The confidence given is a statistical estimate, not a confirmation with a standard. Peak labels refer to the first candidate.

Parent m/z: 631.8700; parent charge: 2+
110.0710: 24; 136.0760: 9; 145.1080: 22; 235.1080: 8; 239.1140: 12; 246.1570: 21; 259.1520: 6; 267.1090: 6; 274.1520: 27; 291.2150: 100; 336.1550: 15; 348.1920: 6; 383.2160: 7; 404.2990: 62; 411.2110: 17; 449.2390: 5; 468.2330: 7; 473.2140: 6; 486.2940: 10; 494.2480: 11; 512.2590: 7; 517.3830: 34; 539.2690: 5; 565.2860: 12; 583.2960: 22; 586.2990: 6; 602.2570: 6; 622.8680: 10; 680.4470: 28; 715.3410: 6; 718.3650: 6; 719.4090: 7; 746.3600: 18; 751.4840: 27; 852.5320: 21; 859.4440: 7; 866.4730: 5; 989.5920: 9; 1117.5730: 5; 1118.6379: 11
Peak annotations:
110.0710	immonium H
136.0760	immonium Y
145.1080	tag ion
235.1080	internal AY
239.1140	internal HT
246.1570	a(1)
274.1520	b(1)
291.2150	y(1)
336.1550	internal TAY
348.1920	internal AYL
383.2160	a(2)
404.2990	y(2)
411.2110	b(2)
449.2390	internal TAYL
473.2140	internal HTAY
486.2940	y(7)-H2O++
494.2480	b(3)-H2O
512.2590	b(3)
517.3830	y(3)
565.2860	b(4)-H2O
583.2960	b(4)
622.8680	precursor-H2O++
680.4470	y(4)
718.3650	a(5)
746.3600	b(5)
751.4840	y(5)
852.5320	y(6)
859.4440	b(6)
989.5920	y(7)
Peptide call: [iTRAQ4plex]-EHTAYLIK[iTRAQ4plex] (almost certain)
Modifications: an iTRAQ 4-plex tag on the N-terminus and an iTRAQ 4-plex tag on K8 | Cleavages seen: 7 of 7 | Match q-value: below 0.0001 | Precursor neutral mass: 1261.725 Da | Residues the ladder does not order: none

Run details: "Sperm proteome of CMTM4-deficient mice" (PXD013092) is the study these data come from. Sample from Mus musculus. Conditions of this sample: material: sperm; itraq mix: Cmtm4 knockout and wild type. For digestion, trypsin was used. MS instrument: Q Exactive.